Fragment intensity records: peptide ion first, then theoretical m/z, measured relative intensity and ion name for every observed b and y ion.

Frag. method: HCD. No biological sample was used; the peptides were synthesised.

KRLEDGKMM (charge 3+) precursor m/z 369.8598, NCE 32
150.058	999 (y(1)+)
281.099	277 (y(2)+)
285.203	194 (b(2)+)
409.194	83 (y(3)+)
414.240	166 (b(7)++)
466.215	250 (y(4)+)
527.330	194 (b(4)+)
581.242	55 (y(5)+)
642.357	361 (b(5)+)
699.378	721 (b(6)+)
827.473	166 (b(7)+)

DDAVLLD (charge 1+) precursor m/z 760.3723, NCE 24
247.129	30 (y(2)+)
302.098	180 (b(3)+)
360.213	240 (y(3)+)
401.167	649 (b(4)+)
459.281	60 (y(4)+)
514.251	999 (b(5)+)
530.318	30 (y(5)+)
627.335	889 (b(6)+)

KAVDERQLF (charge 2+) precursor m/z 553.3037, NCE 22
166.086	120 (y(1)+)
200.139	120 (b(2)+)
279.170	80 (y(2)+)
299.208	80 (b(3)+)
414.235	539 (b(4)+)
470.764	999 (b(8)++)
543.277	60 (b(5)+)
563.330	100 (y(4)+)
692.373	629 (y(5)+)
807.400	380 (y(6)+)
906.468	659 (y(7)+)
977.505	909 (y(8)+)

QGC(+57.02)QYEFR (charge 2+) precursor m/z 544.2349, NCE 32
175.119	310 (y(1)+)
186.087	190 (b(2)+)
322.187	999 (y(2)+)
346.118	230 (b(3)+)
451.230	569 (y(3)+)
451.695	50 (y(6)++)
614.293	879 (y(4)+)
742.352	450 (y(5)+)
902.383	350 (y(6)+)
913.351	20 (b(7)+)
959.404	290 (y(7)+)

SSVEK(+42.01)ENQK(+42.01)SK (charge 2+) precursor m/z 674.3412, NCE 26
147.113	350 (y(1)+)
175.071	60 (b(2)+)
234.145	979 (y(2)+)
274.140	60 (b(3)+)
403.182	80 (b(4)+)
404.250	310 (y(3)+)
473.254	50 (y(7)++)
532.309	60 (y(4)+)
537.775	200 (y(8)++)
557.772	80 (b(9)++)
573.288	80 (b(5)+)
587.309	470 (y(9)++)
601.288	150 (b(10)++)
646.352	669 (y(5)+)
702.330	210 (b(6)+)
775.394	999 (y(6)+)
945.500	559 (y(7)+)
1074.543	480 (y(8)+)
1114.537	170 (b(9)+)
1173.611	70 (y(9)+)
1201.570	270 (b(10)+)

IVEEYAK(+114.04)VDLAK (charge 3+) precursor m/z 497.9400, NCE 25
147.113	140 (y(1)+)
213.160	529 (b(2)+)
218.150	150 (y(2)+)
331.234	150 (y(3)+)
342.202	70 (b(3)+)
394.237	160 (y(6)++)
429.756	170 (y(7)++)
446.261	350 (y(4)+)
471.245	80 (b(4)+)
474.245	20 (b(7)++)
511.287	400 (y(8)++)
545.329	589 (y(5)+)
575.809	150 (y(9)++)
581.293	10 (b(9)++)
634.308	70 (b(5)+)
640.330	999 (y(10)++)
689.864	969 (y(11)++)
705.345	60 (b(6)+)
787.467	310 (y(6)+)
858.504	270 (y(7)+)
947.483	20 (b(7)+)
1021.568	240 (y(8)+)
1150.610	90 (y(9)+)
1161.579	10 (b(9)+)

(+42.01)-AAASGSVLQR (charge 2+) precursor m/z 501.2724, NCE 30
175.119	210 (y(1)+)
185.092	719 (b(2)+)
256.129	470 (b(3)+)
303.178	90 (y(2)+)
343.161	110 (b(4)+)
400.183	10 (b(5)+)
409.230	60 (y(8)++)
416.262	200 (y(3)+)
444.749	40 (y(9)++)
515.330	110 (y(4)+)
602.362	210 (y(5)+)
659.383	649 (y(6)+)
746.416	999 (y(7)+)
817.453	200 (y(8)+)
827.426	20 (b(9)+)
888.490	40 (y(9)+)

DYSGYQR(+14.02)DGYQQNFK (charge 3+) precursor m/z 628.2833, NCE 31
147.113	50 (y(1)+)
279.098	140 (b(2)+)
294.181	80 (y(2)+)
366.130	20 (b(3)+)
408.224	50 (y(3)+)
536.283	30 (y(4)+)
585.289	10 (y(9)++)
610.254	30 (b(10)++)
649.318	80 (y(10)++)
664.341	30 (y(5)+)
730.849	70 (y(11)++)
759.360	320 (y(12)++)
802.876	999 (y(13)++)
827.405	10 (y(6)+)
884.426	50 (y(7)+)
999.453	10 (y(8)+)

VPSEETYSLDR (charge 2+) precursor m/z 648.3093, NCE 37
175.119	440 (y(1)+)
197.128	140 (b(2)+)
284.160	30 (b(3)+)
290.146	50 (y(2)+)
403.230	50 (y(3)+)
413.203	30 (b(4)+)
490.262	220 (y(4)+)
542.246	20 (b(5)+)
598.775	270 (y(10)++)
653.325	300 (y(5)+)
754.373	480 (y(6)+)
883.416	400 (y(7)+)
1012.458	390 (y(8)+)
1099.490	999 (y(9)+)
1196.543	160 (y(10)+)

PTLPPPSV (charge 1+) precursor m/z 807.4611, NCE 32
199.108	10 (b(2)+)
205.118	10 (y(2)+)
302.171	120 (y(3)+)
312.192	10 (b(3)+)
399.224	490 (y(4)+)
409.245	50 (b(4)+)
496.277	999 (y(5)+)
506.297	10 (b(5)+)
609.361	20 (y(6)+)

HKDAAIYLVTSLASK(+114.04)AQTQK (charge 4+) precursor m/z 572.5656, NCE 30
147.113	240 (y(1)+)
262.135	60 (b(5)++)
266.161	90 (b(2)+)
275.171	90 (y(2)+)
288.161	40 (y(5)++)
302.166	120 (y(7)+++)
318.677	290 (b(6)++)
376.219	370 (y(3)+)
400.208	280 (b(7)++)
409.230	60 (y(6)++)
452.225	70 (b(4)+)
452.746	240 (y(7)++)
456.751	310 (b(8)++)
488.265	230 (y(8)++)
490.937	40 (b(14)+++)
504.278	310 (y(4)+)
506.285	150 (b(9)++)
523.262	539 (b(5)+)
544.807	290 (y(9)++)
551.305	70 (y(14)+++)
556.809	60 (b(10)++)
575.315	699 (y(5)+)
588.323	440 (y(10)++)
600.325	110 (b(11)++)
636.346	689 (b(6)+)
638.846	999 (y(11)++)
656.867	50 (b(12)++)
688.381	999 (y(12)++)
735.901	90 (b(14)++)
744.923	440 (y(13)++)
799.410	799 (b(7)+)
817.453	370 (y(6)+)
826.454	250 (y(14)++)
904.485	729 (y(7)+)
912.494	250 (b(8)+)
975.522	739 (y(8)+)
1088.606	160 (y(9)+)
1175.638	170 (y(10)+)
1276.686	110 (y(11)+)

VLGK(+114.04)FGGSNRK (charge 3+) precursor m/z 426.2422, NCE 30
147.113	30 (y(1)+)
213.160	100 (b(2)+)
281.159	10 (y(5)++)
303.214	10 (y(2)+)
309.670	20 (y(6)++)
383.204	60 (y(7)++)
417.257	20 (y(3)+)
504.273	370 (y(8)++)
532.783	999 (y(9)++)
561.310	170 (y(5)+)
589.325	569 (y(10)++)
618.332	470 (y(6)+)
765.400	679 (y(7)+)
1007.538	20 (y(8)+)
1064.560	10 (y(9)+)